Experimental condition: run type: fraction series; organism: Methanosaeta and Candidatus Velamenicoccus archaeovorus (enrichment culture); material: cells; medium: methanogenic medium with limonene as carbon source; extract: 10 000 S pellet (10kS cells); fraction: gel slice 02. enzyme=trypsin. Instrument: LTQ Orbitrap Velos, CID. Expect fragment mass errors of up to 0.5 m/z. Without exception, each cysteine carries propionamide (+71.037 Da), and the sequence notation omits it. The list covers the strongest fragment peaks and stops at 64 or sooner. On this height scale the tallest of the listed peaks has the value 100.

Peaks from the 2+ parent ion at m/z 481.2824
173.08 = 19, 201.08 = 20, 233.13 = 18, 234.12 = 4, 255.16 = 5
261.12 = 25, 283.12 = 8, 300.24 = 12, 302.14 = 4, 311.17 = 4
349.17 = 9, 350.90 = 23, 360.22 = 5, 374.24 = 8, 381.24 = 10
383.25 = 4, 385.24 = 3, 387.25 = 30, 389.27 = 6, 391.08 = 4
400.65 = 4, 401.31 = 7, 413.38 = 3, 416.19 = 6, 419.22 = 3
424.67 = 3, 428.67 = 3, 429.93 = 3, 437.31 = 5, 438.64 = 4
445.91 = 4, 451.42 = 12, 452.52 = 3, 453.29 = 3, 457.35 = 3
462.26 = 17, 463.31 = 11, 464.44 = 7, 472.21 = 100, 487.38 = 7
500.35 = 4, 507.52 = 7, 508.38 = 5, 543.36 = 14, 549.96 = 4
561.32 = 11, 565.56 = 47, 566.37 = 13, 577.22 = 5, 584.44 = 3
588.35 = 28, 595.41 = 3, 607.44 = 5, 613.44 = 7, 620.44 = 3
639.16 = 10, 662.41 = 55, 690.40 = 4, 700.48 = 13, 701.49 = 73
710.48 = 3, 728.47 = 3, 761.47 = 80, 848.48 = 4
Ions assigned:
234.12 → y2
349.17 → y3
462.26 → y4
561.32 → y5
662.41 → y6
761.47 → y7
381.24 → y7++
201.08 → b2
300.24 → b3
401.31 → b4
500.35 → b5
613.44 → b6
728.47 → b7
543.36 → y5-H2O
283.12 → b3-NH3
383.25 → b4-H2O
595.41 → b6-H2O
710.48 → b7-H2O
173.08 → a2
472.21 → precursor-H2O++
Matches: {"SLVTVLDSK": "high"}
Calculated mass: 960.5492 Da; Precursor mass error: +1.1 ppm; Share of listed intensity explained: 47%; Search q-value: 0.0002; Precursor neutral mass: 960.550 Da